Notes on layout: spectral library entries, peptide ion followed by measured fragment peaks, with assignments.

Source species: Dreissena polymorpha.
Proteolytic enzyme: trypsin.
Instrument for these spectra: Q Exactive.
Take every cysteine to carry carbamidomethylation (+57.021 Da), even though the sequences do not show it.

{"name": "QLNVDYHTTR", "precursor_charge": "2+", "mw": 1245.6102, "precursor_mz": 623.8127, "peak_list": [[86.097,26,"immonium L/I"],[87.056,18,"immonium N"],[101.071,20,"a1"],[110.071,34,"immonium H"],[120.081,18],[127.086,6],[129.066,15],[129.102,75],[130.086,8],[136.075,15,"immonium Y"],[141.066,5],[147.113,22],[169.134,5],[175.119,43,"y1"],[186.123,27],[187.108,12],[187.144,6],[196.144,72],[197.128,74],[214.155,61,"a2"],[215.139,14],[224.139,40,"b2-H2O"],[225.123,26,"b2-NH3"],[242.150,25,"b2"],[262.140,8],[276.167,17,"y2"],[294.143,5],[338.182,21,"b3-H2O"],[339.166,64],[356.190,16,"b3"],[377.214,35,"y3"],[378.211,5],[409.208,19],[410.238,16],[438.233,13,"b4-NH3"],[467.284,99],[496.264,6,"y4-H2O"],[503.241,7,"y8++"],[510.253,8],[514.273,43,"y4"],[519.320,13],[552.279,17,"b5-H2O"],[563.352,84],[564.349,22],[579.360,22],[601.409,5],[605.374,84],[606.786,6],[614.807,35,"precursor-H2O++"],[631.316,13],[677.337,94,"y5"],[756.365,6],[774.357,8,"y6-H2O"],[792.363,91,"y6"],[802.353,8],[830.405,6],[891.437,27,"y7"],[928.479,15],[988.459,13],[1005.475,100,"y8"],[1007.497,13],[1016.432,6],[1118.559,7,"y9"],[1129.537,8]]}
Chance of being right: 99%

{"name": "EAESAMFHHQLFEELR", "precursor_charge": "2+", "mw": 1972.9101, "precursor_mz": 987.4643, "peak_list": [[138.055,8],[147.113,6],[173.093,5,"a2"],[175.119,37,"y1"],[183.077,5,"b2-H2O"],[199.071,4],[201.087,9,"b2"],[204.087,7],[244.166,4],[270.107,7],[288.203,42,"y2"],[312.119,5,"b3-H2O"],[341.147,5],[381.140,5],[399.157,5,"b4-H2O"],[417.246,14,"y3"],[452.177,14],[470.188,14,"b5-H2O"],[488.201,15,"b5"],[536.289,5,"y8++"],[546.285,5,"y4"],[604.814,8,"y9++"],[619.241,4,"b6"],[678.346,6,"y10++"],[693.358,17,"y5"],[743.872,6,"y11++"],[744.365,7],[748.299,5,"b7-H2O"],[779.891,5],[806.442,28,"y6"],[822.894,15,"y13++"],[823.411,16],[875.377,8,"a8"],[903.370,18,"b8"],[916.487,5,"y7-H2O"],[917.472,7,"y7-NH3"],[924.452,26],[934.496,44,"y7"],[978.457,42,"precursor-H2O++"],[1040.419,12,"b9"],[1071.556,100,"y8"],[1168.485,7,"b10"],[1190.643,5],[1208.620,76,"y9"],[1355.692,35,"y10"],[1429.620,5],[1486.729,22,"y11"],[1487.707,9],[1557.734,16],[1687.725,6]]}
Chance of being right: 99%

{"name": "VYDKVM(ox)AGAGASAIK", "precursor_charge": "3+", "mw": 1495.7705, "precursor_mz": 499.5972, "peak_list": [[110.071,13],[120.081,15],[127.087,16],[128.071,6],[129.066,3],[129.102,100,"y1-H2O"],[130.086,24,"y1-NH3"],[136.076,92,"immonium Y"],[147.113,43,"y1"],[171.076,6],[173.129,5],[175.119,21],[187.144,3],[199.180,3],[200.139,8],[201.123,8,"y4-NH3++"],[218.150,22],[226.118,12],[235.144,30,"a2"],[237.123,8],[238.120,6],[244.129,10],[247.108,3],[260.197,8,"y2"],[265.118,4],[266.114,9],[269.125,3],[283.141,5],[289.162,19],[325.187,8],[331.232,13,"y3"],[343.197,7,"int DKV"],[348.157,7],[366.169,3],[367.161,3],[407.189,3],[418.266,7,"y4"],[426.232,3],[432.282,21],[442.258,7],[444.238,14],[465.242,3],[481.281,3],[482.271,10],[506.262,9,"b4"],[546.323,9,"y6"],[589.299,3],[595.348,18],[614.333,3],[617.362,6,"y7"],[617.828,9,"y13++"],[618.331,12,"y13++ iso1"],[674.381,15,"y8"],[696.391,16],[699.361,9,"y14++"],[710.382,7],[745.419,15,"y9"],[746.413,4],[755.351,3],[828.454,17,"y10-CH4SO"],[887.468,9,"b9-CH4SO"],[892.448,14,"y10"],[927.530,11,"y11-CH4SO"],[991.526,9,"y11"]]}
Chance of being right: 99%

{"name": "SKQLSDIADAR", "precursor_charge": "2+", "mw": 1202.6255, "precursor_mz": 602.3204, "peak_list": [[84.045,6,"immonium Q-NH3"],[84.081,32,"immonium K-NH3"],[86.097,17,"immonium L/I"],[101.071,8,"immonium Q"],[102.056,7],[110.072,11],[113.071,2],[127.087,3],[129.066,3],[129.102,100],[130.087,6],[136.076,14],[147.113,10],[158.093,2,"y1-NH3"],[175.119,23,"y1"],[195.076,3],[197.128,2],[198.124,9,"b2-H2O"],[199.109,3,"b2-NH3"],[201.123,11,"int LS"],[205.097,5],[212.103,2],[214.135,3],[214.159,8],[216.134,34,"b2"],[222.124,3],[229.120,7,"int DI"],[230.116,2],[240.135,3],[241.082,2],[242.150,6,"int QL"],[246.156,67,"y2"],[259.073,2],[285.155,3],[324.149,2],[326.183,8,"b3-H2O"],[343.163,2],[344.193,19,"b3"],[358.209,2],[361.185,2,"y3"],[398.238,3],[432.222,8,"y4"],[457.278,3,"b4"],[485.754,2,"y9-H2O++"],[538.273,8],[545.303,21,"y5"],[660.331,11,"y6"],[747.362,39,"y7"],[860.448,42,"y8"],[879.432,2],[932.514,2],[958.482,3,"b9"],[970.502,6,"y9-H2O"],[971.481,16,"y9-NH3"],[988.507,25,"y9"]]}
Chance of being right: 99%

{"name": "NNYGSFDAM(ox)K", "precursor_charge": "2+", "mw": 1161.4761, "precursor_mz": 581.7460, "peak_list": [[84.045,25],[84.081,48,"immonium K-NH3"],[86.097,76],[87.056,21,"a1"],[88.040,17,"immonium D"],[98.061,6],[101.072,26],[102.055,13],[110.071,36],[120.081,22,"immonium F"],[126.055,6],[127.087,6],[129.102,100,"y1-H2O"],[130.086,22,"y1-NH3"],[136.076,51,"immonium Y"],[147.113,26,"y1"],[158.093,8],[159.092,7],[167.045,6],[171.077,7],[175.119,49],[183.113,21],[184.073,23],[186.124,6],[189.087,36],[190.053,8],[195.039,15],[200.140,21],[201.123,26],[202.082,20],[211.107,6],[212.066,21,"b2-NH3"],[217.081,26],[228.135,15],[229.094,34,"b2"],[246.156,48],[250.117,8],[259.103,17],[288.203,13],[294.148,7,"y2"],[301.187,8,"y3-CH4SO"],[303.178,6],[304.161,14],[320.088,8],[377.144,16],[455.261,6],[480.206,6,"y4"],[488.318,14],[518.308,40],[579.254,20],[650.316,6,"y6-CH4SO"],[678.337,6],[707.333,16,"y7-CH4SO"],[730.424,6],[742.313,40],[764.390,7],[771.337,7,"y7"],[808.363,6],[817.452,28],[870.397,7,"y8-CH4SO"],[905.387,7],[934.437,18],[946.485,21],[962.397,18]]}
Chance of being right: 99%